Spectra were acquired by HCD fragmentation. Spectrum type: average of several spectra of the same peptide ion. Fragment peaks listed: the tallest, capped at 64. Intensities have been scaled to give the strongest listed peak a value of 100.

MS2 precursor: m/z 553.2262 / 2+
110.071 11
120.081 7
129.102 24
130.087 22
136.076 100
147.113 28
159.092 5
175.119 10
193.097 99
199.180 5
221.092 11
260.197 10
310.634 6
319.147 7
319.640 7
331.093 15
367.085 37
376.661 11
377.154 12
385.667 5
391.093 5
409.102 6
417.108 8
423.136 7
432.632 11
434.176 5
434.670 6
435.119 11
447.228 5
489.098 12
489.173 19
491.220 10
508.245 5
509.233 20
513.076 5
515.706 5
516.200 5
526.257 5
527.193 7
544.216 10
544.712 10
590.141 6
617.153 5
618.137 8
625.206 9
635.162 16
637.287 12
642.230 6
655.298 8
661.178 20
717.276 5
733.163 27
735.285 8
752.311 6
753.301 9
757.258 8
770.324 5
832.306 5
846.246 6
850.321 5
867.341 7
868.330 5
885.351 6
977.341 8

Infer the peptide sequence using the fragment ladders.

A precursor at m/z 553.2262 with charge 2+ means a neutral mass of 1104.438 Da.

For the y series, read from the C-terminus and start from water plus a proton (19.018):
y1 147.113: +128.095 = K
y2 260.197: +113.084 = L/I
y ion 770.324: +510.127 = residues not identified by this step
y ion 885.351: +115.027 = D
From the final y ion to the full peptide (MH+): 220.09 = possibly G + Y

With a proton (1.007) as the starting point, the b ladder from the N-terminus reads:
b2 221.092: +220.085 = possibly G + Y
b ion 489.098: +268.006 = residues not identified by this step
b ion 618.137: +129.039 = E
b ion 733.163: +115.026 = D
b ion 846.246: +113.083 = L/I
From: last b ion; to: whole peptide (MH+ - H2O); difference: 241.19 = possibly K + L/I

Across the two ladders, b 489.098 to the complement of y 770.324: 152.97 = D(+37.96)

Partial sequence: {220.085}DD(+37.96)EDLLK. Read L as L or I.

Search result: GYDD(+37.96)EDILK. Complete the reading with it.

220.085 = GY (calculated 220.085)
The peptide's calculated mass is 1104.438 Da.

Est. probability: 99%
Peaks accounted for: 147.113 = y1 +K | 260.197 = y2 +L | 770.324 = y6 | 385.667 = y6^2 | 885.351 = y7 +D | 221.092 = b2 +GY | 489.098 = b4 +DD(+37.96) | 618.137 = b5 +E | 733.163 = b6 +D | 846.246 = b7 +I | 129.102 = y1-H2O | 130.087 = y1-NH3 | 752.311 = y6-H2O | 753.301 = y6-NH3 | 376.661 = y6-H2O^2 | 377.154 = y6-NH3^2 | 867.341 = y7-H2O | 868.330 = y7-NH3 | 434.176 = y7-H2O^2 | 434.670 = y7-NH3^2 | 515.706 = y8-H2O^2 | 516.200 = y8-NH3^2 | 193.097 = a2 | 590.141 = a5 | 544.216 = prec-H2O^2 | 544.712 = prec-NH3^2 | 513.076 = internal DD(+37.96)ED | 136.076 = imm(Y)